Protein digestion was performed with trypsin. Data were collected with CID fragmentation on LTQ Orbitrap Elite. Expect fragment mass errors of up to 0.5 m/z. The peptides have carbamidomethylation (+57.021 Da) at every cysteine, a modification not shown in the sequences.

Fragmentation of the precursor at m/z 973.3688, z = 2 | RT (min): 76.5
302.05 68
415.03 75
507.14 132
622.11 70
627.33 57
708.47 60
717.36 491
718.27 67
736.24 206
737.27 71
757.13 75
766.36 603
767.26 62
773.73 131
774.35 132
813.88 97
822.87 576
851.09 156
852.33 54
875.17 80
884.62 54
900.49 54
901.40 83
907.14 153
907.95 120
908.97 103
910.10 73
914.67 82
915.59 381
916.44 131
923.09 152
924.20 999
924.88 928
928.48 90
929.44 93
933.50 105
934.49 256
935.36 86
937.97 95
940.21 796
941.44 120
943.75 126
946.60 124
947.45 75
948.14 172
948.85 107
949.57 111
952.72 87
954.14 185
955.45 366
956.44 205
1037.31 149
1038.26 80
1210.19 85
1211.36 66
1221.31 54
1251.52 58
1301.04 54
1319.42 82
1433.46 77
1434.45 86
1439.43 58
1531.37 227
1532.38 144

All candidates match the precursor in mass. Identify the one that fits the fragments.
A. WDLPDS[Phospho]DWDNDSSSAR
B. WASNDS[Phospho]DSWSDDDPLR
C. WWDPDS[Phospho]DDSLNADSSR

Select A (WDLPDS[Phospho]DWDNDSSSAR). Matched b and y ion counts: 17 for A, 1 for B and 0 for C.

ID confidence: near certain, 99%
Labelled peaks:
302.05	b2
415.03	b3
507.14	y5
622.11	y6
627.33	b5
717.36	y13-H3PO4^2
736.24	y7
737.27	y7 iso1
757.13	y13-H2O^2
766.36	y13^2
773.73	y14-H3PO4^2
813.88	y14-H2O^2
822.87	y14^2
924.20	precursor-H3PO4^2
1037.31	y9
1038.26	y9 iso1
1210.19	b9
1211.36	b9 iso1
1221.31	y11-H3PO4
1319.42	y11
1433.46	y13-H3PO4
1434.45	y12
1439.43	b11
1531.37	y13
1532.38	y13 iso1